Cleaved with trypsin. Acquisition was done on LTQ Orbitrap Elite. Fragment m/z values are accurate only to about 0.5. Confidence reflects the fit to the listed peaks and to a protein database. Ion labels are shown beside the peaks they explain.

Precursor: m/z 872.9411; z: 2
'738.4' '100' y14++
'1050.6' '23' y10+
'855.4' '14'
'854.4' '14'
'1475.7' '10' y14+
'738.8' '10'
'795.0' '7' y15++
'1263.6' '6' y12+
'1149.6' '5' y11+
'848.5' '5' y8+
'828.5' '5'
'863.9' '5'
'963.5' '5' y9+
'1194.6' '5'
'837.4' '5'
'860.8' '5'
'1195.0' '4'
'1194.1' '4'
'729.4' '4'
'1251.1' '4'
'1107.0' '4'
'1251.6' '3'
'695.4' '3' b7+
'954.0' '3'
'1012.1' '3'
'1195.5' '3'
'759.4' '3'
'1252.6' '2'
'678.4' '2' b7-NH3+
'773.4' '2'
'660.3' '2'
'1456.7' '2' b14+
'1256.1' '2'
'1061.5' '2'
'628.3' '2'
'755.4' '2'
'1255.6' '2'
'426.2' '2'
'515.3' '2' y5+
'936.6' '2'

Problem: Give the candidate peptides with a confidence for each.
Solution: VGIPDNVSDSMDLLAAK (confident)

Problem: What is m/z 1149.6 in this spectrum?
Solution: The ion y11+ accounts for m/z 1149.6: the last 11 residues (VSDSMDLLAAK), charge 1+.

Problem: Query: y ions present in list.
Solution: y5, y8, y9, y10, y11, y12, y14 and y15.

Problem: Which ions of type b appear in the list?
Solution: b7 and b14.